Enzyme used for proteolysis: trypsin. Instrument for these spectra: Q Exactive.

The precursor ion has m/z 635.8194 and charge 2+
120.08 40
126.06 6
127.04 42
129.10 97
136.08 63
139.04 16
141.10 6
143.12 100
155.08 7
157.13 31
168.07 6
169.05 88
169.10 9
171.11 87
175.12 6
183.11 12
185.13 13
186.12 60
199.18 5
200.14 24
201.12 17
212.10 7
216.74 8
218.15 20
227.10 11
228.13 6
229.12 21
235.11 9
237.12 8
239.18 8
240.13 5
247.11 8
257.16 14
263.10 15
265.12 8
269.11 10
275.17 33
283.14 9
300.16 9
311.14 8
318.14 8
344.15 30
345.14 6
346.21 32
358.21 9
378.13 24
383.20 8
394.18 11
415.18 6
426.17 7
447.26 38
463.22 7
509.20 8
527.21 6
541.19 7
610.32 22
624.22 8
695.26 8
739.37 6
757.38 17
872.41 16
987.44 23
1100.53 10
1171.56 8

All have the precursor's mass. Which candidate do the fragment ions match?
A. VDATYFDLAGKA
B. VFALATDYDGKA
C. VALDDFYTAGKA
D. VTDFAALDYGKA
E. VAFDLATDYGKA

C, i.e. VALDDFYTAGKA.

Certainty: 99%
Fragment ions:
a2	143.12
b2	171.11
Y immonium	136.08
int GK	186.12
F immonium	120.08
y5	447.26
y3	275.17
y4	346.21
int AL-CO	157.13
int LDD	344.15
int DDF	378.13
y2-H2O	200.14
y9	987.44
y6	610.32
int LD	229.12
y2	218.15
y7	757.38
y2-NH3	201.12
y8	872.41
int DF	263.10
y3-H2O	257.16
int AL	185.13
y10	1100.53
int DF-CO	235.11
int ALD	300.16
int TAGK	358.21
int FY-CO	283.14
int YT-H2O	247.11
int YT-CO	237.12
int YT	265.12
int FY	311.14
y11	1171.56
int DDFY	541.19
int DFY	426.17
int ALDD	415.18
int DFYT	527.21